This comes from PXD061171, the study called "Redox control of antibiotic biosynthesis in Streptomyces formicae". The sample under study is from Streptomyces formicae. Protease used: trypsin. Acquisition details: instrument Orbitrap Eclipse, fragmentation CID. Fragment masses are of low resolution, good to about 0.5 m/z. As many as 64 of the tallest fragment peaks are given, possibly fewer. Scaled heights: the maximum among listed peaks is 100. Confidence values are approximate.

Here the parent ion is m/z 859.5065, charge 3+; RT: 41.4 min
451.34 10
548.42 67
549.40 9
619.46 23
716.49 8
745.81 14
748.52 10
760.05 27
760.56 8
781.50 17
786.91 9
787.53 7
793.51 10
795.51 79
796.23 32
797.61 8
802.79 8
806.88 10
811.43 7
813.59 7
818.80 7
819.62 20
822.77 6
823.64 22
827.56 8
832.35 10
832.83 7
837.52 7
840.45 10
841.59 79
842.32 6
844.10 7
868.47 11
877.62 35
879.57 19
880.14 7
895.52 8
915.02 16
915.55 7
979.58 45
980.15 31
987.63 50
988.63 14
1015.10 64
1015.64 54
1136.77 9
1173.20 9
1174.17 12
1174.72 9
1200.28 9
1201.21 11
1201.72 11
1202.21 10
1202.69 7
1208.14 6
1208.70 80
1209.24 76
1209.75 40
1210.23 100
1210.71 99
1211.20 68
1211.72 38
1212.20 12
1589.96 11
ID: [TMTpro]-GRK[TMTpro]PQQQSAPAAEAPK[TMTpro]
Posterior probability: 99%
Mods: a TMTpro tag on the N-terminus, a TMTpro tag on K3 and a TMTpro tag on K16; Calculated mass: 2575.5016 Da; Error: -1.5 ppm; Intensity explained: 31%; From protein: Small ribosomal subunit protein uS3 (rpsC, A0A291QDP0); Residues: 247-262; Organism: Streptomyces formicae; Measured neutral mass: 2575.498 Da; Stretches of unproven order: G1-Q7
Peak identities: 795.51 b9^2, 548.42 y2, 1015.10 b14^2, 987.63 y7, 979.58 b13^2, 760.05 b8^2, 619.46 y3, 819.62 y5, 879.57 b11^2, 915.02 b12^2, 988.63 y7 isotope, 1589.96 b9, 748.52 y4, 451.34 y1, 549.40 y2 isotope, 716.49 b7^2, 844.10 b10^2